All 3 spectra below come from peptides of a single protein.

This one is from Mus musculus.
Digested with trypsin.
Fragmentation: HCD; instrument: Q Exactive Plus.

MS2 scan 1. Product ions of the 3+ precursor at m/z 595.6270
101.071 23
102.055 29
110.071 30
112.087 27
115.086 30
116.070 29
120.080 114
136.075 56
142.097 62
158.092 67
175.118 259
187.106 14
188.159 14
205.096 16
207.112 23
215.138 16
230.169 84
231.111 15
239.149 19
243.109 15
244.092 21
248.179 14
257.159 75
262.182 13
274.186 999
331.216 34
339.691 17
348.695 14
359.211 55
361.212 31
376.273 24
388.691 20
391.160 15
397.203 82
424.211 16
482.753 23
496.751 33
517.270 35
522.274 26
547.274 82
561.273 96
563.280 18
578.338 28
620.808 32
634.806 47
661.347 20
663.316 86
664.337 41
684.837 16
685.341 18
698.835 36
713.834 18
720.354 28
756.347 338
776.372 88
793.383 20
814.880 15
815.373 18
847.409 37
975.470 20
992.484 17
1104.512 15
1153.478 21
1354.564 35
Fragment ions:
175.118 y(1) +R
274.186 y(2) +V
517.270 y(5) +GAD
664.337 y(6) +F
793.383 y(7) +E
713.834 y(12)²⁺
359.211 b(1) +[TMT6plex]-E
522.274 b(2) +Y
339.691 b(3)²⁺ +R
397.203 b(4)²⁺ +D
496.751 b(6)²⁺ +AQ
561.273 b(7)²⁺ +E
634.806 b(8)²⁺ +F
663.316 b(9)²⁺ +G
698.835 b(10)²⁺ +A
756.347 b(11)²⁺ +D
158.092 y(1)-NH3
257.159 y(2)-NH3
661.347 b(3)-NH3
776.372 b(4)-NH3
388.691 b(4)-NH3²⁺
847.409 b(5)-NH3
424.211 b(5)-NH3²⁺
975.470 b(6)-NH3
1104.512 b(7)-NH3
331.216 a(1)
205.096 int. FG
244.092 int. GAD
391.160 int. FGAD
101.071 imm(Q)
102.055 imm(E)
112.087 imm(R-NH3)
120.080 imm(F)
136.075 imm(Y)
230.169 intact tag
ID: [TMT6plex]-EYRDAQEFGADVR
Match probability: 99%
Also possible: none close

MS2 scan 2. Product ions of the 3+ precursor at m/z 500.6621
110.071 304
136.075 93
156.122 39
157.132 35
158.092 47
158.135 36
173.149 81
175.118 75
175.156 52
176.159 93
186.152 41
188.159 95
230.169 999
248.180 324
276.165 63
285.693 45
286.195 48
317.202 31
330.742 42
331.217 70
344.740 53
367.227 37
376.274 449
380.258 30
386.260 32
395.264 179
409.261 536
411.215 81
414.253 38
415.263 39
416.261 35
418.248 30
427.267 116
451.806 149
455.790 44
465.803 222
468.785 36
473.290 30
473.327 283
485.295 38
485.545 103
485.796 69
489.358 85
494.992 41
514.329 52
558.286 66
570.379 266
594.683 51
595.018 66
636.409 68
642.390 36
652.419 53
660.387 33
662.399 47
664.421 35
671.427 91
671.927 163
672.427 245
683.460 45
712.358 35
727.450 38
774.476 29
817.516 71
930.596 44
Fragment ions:
376.274 y(1) +K[TMT6plex]
473.327 y(2) +P
570.379 y(3) +P
285.693 y(3)²⁺
683.460 y(4) +L
331.217 b(1) +[TMT6plex]-T
344.740 b(2)²⁺ +K[TMT6plex]
817.516 b(3) +E
409.261 b(3)²⁺
930.596 b(4) +L
465.803 b(4)²⁺
514.329 b(5)²⁺ +P
230.169 intact tag
ID: [TMT6plex]-TK[TMT6plex]ELPPK[TMT6plex]
Match probability: 98%
Also possible: none close

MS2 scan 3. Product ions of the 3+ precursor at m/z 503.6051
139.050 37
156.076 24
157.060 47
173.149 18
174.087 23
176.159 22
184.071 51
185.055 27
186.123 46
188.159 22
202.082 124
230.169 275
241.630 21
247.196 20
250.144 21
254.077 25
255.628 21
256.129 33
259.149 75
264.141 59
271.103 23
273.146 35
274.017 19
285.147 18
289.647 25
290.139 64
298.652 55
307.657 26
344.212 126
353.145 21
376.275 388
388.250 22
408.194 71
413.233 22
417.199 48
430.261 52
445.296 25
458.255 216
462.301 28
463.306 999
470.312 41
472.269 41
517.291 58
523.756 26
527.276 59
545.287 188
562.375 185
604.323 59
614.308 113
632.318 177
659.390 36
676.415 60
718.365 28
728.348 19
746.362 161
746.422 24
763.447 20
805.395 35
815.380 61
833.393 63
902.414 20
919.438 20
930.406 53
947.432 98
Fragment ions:
376.275 y(1) +K[TMT6plex]
463.306 y(2) +S
562.375 y(3) +V
676.415 y(4) +N
763.447 y(5) +S
344.212 b(1) +[TMT6plex]-N
458.255 b(2) +N
545.287 b(3) +S
632.318 b(4) +S
746.362 b(5) +N
833.393 b(6) +S
947.432 b(7) +N
445.296 y(2)-H2O
659.390 y(4)-NH3
746.422 y(5)-NH3
527.276 b(3)-H2O
614.308 b(4)-H2O
728.348 b(5)-H2O
815.380 b(6)-H2O
930.406 b(7)-NH3
430.261 a(2)
517.291 a(3)
604.323 a(4)
718.365 a(5)
805.395 a(6)
919.438 a(7)
174.087 int. NS-CO
184.071 int. NS-H2O
202.082 int. NS
230.169 intact tag
ID: [TMT6plex]-NNSSNSNVSK[TMT6plex]
Match probability: 99%
Also possible: none close

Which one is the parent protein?
Bromodomain-containing protein 4 (Brd4, Q9ESU6).

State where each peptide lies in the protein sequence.
EYRDAQEFGADVR (412-424), TKELPPK (566-572), NNSSNSNVSK (577-586).

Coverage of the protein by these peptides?
30/1400 residues (2%).